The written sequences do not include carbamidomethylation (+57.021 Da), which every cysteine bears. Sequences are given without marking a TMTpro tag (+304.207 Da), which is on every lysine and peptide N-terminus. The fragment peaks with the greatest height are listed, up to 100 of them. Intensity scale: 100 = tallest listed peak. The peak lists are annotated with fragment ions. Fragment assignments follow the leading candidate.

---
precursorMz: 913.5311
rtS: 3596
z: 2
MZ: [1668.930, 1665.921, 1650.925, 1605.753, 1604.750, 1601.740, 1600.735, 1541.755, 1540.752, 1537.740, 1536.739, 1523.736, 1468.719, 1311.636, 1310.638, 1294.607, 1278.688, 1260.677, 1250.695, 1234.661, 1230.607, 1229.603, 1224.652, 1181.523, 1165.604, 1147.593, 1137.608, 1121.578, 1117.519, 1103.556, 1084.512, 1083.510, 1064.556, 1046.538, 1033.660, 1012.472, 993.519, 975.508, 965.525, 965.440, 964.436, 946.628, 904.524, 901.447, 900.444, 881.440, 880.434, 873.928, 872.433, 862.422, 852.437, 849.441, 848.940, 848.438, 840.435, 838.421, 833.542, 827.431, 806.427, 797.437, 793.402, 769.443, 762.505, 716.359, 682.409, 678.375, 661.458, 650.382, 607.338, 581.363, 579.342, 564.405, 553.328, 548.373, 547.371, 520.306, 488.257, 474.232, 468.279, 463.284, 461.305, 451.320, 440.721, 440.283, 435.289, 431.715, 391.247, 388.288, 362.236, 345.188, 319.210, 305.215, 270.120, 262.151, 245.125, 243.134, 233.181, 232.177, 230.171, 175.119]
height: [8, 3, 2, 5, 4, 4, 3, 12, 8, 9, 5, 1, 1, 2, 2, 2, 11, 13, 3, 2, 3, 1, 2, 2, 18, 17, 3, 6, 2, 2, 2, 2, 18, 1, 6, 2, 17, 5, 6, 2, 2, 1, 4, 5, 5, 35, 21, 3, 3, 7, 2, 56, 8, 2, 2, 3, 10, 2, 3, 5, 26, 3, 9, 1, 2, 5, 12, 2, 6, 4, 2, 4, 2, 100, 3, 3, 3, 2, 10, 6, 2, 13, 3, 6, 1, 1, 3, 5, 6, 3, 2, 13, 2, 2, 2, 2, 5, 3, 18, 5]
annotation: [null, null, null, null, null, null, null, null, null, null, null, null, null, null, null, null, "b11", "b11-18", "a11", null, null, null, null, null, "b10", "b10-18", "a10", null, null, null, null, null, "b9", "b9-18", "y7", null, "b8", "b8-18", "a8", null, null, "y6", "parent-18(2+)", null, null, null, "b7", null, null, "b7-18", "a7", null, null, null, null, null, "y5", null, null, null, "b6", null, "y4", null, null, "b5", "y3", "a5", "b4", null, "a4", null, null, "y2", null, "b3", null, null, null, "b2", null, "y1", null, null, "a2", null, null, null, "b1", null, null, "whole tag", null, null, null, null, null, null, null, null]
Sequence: GTGSADSIATLPK
How sure: firm
Modified residues: only the fixed ones
Theoretical neutral mass: 1825.0442 Da
Matched intensity: 53%
Bonds covered: 12 of 12
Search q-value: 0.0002
Protein's organism: Homo sapiens
Measured neutral mass: 1825.048 Da
Residues whose order the peaks leave open: none

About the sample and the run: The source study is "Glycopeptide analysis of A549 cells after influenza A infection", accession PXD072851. The sample: organism: Homo sapiens; influenza A virus; strain: A549; material: cells; fraction: F14. For digestion, trypsin was used. Method used for fragmentation: HCD.